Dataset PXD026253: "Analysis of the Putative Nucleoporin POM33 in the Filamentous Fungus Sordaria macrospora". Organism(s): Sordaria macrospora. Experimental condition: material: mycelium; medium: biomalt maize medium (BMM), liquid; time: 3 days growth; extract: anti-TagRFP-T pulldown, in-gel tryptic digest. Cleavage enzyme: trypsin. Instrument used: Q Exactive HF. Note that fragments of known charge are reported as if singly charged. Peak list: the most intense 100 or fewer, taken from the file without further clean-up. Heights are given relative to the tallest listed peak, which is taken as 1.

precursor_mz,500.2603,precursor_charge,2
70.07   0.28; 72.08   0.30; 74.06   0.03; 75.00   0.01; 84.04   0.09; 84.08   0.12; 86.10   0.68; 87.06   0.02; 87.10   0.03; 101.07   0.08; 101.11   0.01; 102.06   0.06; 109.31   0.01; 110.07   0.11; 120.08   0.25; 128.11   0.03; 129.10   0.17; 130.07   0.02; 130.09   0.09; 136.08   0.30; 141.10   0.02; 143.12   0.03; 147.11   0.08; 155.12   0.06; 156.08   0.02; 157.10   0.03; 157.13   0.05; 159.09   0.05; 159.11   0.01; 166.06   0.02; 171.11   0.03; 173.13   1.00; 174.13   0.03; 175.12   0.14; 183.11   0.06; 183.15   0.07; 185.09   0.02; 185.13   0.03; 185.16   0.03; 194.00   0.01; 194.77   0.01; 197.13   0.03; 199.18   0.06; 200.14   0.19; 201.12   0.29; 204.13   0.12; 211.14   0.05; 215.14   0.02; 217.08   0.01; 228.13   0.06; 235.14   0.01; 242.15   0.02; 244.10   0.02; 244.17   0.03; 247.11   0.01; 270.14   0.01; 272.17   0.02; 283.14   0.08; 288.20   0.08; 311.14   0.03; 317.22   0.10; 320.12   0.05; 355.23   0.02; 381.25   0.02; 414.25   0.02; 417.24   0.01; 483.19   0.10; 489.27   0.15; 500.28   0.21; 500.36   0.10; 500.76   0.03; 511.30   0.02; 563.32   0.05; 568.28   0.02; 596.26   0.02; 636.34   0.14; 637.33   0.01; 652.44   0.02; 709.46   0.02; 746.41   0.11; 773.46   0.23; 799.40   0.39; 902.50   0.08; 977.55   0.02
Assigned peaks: y1 +K at 147.11 | y2 +G at 204.13 | y3 +I at 317.22 | y5 +GD at 489.27 | y6 +F at 636.34 | y7 +Y at 799.40 | b2 +TV at 201.12 | b5 +YFG at 568.28 | y1-H2O at 129.10 | y1-NH3 at 130.09 | b2-H2O at 183.11 | a1 at 74.06 | a2 at 173.13 | IG-CO internal at 143.12 | IG internal at 171.11 | YF-CO internal at 283.14 | YF internal at 311.14 | FGD internal at 320.12 | YFGD internal at 483.19 | Imm-V at 72.08 | Imm-K-NH3 at 84.08 | Imm-L/I at 86.10 | Imm-K at 101.11 | Imm-F at 120.08 | Imm-Y at 136.08 | Imm-L/I iso1 at 87.10 | a2 iso1 at 174.13
Call: TVYFGDIGK
Probability: 0.99
PTMs: none | Molecular formula: C47H70N10O14 | Theoretical neutral mass: 998.5073 Da | Mass error: -1.2 ppm | Share of listed intensity explained: 62% | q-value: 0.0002 | From protein: ABC transporter domain-containing protein (SMACR_03304, A0A8S9A3W9) | Protein positions: 1119-1127